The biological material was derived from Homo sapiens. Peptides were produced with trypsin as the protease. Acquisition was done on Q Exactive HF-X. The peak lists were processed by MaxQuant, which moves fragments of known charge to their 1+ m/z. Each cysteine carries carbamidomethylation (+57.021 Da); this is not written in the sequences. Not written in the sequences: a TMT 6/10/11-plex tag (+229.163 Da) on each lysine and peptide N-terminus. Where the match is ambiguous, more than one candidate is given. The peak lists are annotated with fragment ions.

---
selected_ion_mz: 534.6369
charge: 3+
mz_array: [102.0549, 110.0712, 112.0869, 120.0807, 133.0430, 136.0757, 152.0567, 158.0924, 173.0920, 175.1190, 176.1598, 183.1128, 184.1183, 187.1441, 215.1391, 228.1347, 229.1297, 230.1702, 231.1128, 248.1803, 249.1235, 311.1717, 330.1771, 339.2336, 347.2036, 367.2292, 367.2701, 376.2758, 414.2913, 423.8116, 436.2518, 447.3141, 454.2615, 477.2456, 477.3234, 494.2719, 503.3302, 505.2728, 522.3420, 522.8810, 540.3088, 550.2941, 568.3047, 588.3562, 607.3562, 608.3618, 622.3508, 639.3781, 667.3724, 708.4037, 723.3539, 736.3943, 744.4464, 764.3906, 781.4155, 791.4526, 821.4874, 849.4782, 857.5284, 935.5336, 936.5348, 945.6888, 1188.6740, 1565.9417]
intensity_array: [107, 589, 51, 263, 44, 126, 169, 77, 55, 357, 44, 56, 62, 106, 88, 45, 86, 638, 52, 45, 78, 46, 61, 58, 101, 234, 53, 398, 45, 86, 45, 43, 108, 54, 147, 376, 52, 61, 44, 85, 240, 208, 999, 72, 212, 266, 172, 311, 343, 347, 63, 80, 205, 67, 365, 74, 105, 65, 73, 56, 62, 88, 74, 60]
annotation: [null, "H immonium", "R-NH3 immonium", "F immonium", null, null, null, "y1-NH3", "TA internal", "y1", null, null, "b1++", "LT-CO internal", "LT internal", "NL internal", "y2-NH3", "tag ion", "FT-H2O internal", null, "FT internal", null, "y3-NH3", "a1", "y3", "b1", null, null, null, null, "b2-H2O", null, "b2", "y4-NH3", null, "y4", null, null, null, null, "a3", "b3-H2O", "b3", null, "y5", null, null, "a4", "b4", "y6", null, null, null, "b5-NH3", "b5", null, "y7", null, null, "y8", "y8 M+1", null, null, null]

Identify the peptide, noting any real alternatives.
1) HSNVNLTIFTAR, 99%